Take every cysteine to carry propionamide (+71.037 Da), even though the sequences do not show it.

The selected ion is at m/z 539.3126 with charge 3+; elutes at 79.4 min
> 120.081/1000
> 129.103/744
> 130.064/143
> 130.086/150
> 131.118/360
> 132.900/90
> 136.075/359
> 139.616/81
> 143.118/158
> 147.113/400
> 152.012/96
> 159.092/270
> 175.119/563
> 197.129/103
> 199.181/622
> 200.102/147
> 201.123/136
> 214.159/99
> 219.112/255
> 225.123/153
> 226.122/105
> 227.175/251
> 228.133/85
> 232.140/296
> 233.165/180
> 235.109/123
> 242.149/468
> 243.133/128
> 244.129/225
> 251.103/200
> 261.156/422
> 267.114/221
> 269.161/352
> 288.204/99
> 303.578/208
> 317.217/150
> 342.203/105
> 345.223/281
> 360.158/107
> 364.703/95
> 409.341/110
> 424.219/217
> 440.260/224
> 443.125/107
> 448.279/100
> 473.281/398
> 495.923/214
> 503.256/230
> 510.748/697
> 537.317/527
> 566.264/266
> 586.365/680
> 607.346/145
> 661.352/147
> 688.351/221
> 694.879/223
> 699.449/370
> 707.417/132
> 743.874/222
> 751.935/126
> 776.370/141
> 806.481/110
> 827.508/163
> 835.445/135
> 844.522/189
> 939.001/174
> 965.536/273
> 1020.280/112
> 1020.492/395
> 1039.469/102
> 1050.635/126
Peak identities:
120.081  imm. F
175.119  y1
199.181  a2
227.175  b2
288.204  y2
342.203  b3
345.223  y3
473.281  y4
586.365  y5
699.449  y6
827.508  y7
Candidate sequences:
- LLDFTQAQILQGLR - very high, 99%
Modifications: none; Molecular formula: C73H122N20O21; Calculated mass: 1614.9093 Da; Matched intensity: 26%; Bonds covered: 9 of 13; Protein: NBAS subunit of NRZ tethering complex (NBAS, A0A3Q1MF39); Position in protein: 1417-1430; Taxon: Bos taurus

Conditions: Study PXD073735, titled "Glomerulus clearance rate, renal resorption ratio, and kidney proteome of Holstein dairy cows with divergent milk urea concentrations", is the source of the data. Sample source (organism): Bos taurus. Recorded for this sample: strain: German Holstein; material: kidney cortex and medulla; medium: total mixed ration, 15% crude protein. Proteolytic enzyme: trypsin. What were the spectra measured on? Q Exactive HF.